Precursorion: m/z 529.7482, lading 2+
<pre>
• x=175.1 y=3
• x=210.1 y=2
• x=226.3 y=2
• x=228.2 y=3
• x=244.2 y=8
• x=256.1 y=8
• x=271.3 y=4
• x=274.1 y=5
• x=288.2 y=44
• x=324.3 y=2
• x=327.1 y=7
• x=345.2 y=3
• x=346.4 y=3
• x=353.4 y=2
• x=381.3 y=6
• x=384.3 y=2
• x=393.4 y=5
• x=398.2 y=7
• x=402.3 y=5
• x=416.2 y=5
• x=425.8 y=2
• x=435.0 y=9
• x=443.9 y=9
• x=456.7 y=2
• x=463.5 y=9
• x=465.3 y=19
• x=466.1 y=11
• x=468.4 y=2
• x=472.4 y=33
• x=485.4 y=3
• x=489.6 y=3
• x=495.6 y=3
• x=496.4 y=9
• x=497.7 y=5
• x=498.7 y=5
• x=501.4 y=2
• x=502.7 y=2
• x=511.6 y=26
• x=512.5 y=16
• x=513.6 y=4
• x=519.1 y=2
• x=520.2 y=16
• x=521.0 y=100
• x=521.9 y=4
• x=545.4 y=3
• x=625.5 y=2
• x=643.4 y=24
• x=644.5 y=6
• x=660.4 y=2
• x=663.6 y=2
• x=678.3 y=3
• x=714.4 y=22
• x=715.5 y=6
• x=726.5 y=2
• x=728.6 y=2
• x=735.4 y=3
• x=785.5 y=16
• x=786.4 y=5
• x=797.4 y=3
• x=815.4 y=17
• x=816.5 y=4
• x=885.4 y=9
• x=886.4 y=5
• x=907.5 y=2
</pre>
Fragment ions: 521.0 -> parent-H2O^2+; 472.4 -> y9^2+; 643.4 -> y5; 714.4 -> y6; 815.4 -> b8; 785.5 -> y7; 463.5 -> y9-H2O^2+; 443.9 -> y8^2+; 496.4 -> y4; 244.2 -> y2; 256.1 -> b3-H2O; 398.2 -> b5-H2O; 715.5 -> y6 iso1; 644.5 -> y5 iso1; 381.3 -> y3; 274.1 -> b3; 416.2 -> b5; 393.4 -> y7^2+; 786.4 -> y7 iso1; 816.5 -> b8 iso1; 345.2 -> b4; 797.4 -> b8-H2O; 678.3 -> b7; 545.4 -> b6-H2O
Plausible peptides: {"N[Deamidated]GTAAFDHPK": "almost certain"}
Formula: C46H67N13O16 | Precursor error: -1.0 ppm | Bond coverage: 8 of 9 | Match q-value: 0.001 | Precursor neutral mass: 1057.482 Da

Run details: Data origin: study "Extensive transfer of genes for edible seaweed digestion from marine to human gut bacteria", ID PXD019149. Organism(s): Bacteroides thetaiotaomicron. Conditions of this sample: strain: 3731. Peptides were produced with trypsin as the protease. MS instrument: LTQ Orbitrap Classic | fragmentation: CID. Low-resolution MS/MS; allow 0.5 m/z on fragment masses.